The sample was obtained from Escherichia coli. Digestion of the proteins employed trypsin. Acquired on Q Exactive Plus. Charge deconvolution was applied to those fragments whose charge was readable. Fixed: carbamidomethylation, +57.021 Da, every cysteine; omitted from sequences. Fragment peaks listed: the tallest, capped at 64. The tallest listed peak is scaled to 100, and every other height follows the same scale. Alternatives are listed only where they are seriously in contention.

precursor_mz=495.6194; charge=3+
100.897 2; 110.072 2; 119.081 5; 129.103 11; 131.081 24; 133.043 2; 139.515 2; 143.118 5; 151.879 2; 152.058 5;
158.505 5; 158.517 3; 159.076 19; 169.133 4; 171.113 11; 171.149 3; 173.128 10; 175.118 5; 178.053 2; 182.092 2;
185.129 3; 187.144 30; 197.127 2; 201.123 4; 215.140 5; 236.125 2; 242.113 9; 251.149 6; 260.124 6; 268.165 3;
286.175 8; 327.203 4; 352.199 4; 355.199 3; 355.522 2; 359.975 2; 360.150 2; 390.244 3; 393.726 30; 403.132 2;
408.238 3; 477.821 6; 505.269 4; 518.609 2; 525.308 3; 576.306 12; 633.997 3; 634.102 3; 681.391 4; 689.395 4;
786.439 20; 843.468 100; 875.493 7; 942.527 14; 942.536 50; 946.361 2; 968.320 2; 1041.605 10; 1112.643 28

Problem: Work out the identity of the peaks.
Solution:
131.081	a2+
143.118	internal AV-CO
159.076	b2+
171.113	internal AV
175.118	y1+
185.129	internal IA
187.144	internal TI-CO
197.127	internal TI-H2O
215.140	internal TI
242.113	b3-H2O+
260.124	b3+
268.165	internal GPL
286.175	internal ATI
327.203	internal AVVG
355.199	b4-H2O+
390.244	y3+
393.726	y7++
505.269	y4+
525.308	b6-H2O+
576.306	y5+
681.391	b8-H2O+
689.395	y6+
786.439	y7+
843.468	y8+
942.536	y9+
1041.605	y10+
1112.643	y11+

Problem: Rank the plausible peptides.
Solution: SATIAVVGPLADSKR
Assignment confidence: 99%

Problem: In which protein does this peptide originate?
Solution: Periplasmic beta-glucosidase (bglX, P33363), residues 410 to 424.

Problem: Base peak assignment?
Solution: m/z 843.468, ion y8+, the last 8 residues (GPLADSKR), charge 1+.

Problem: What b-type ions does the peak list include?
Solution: b2 and b3.

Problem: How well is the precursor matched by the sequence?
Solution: Referenced to the computed m/z of 495.6192, the error is +0.4 ppm.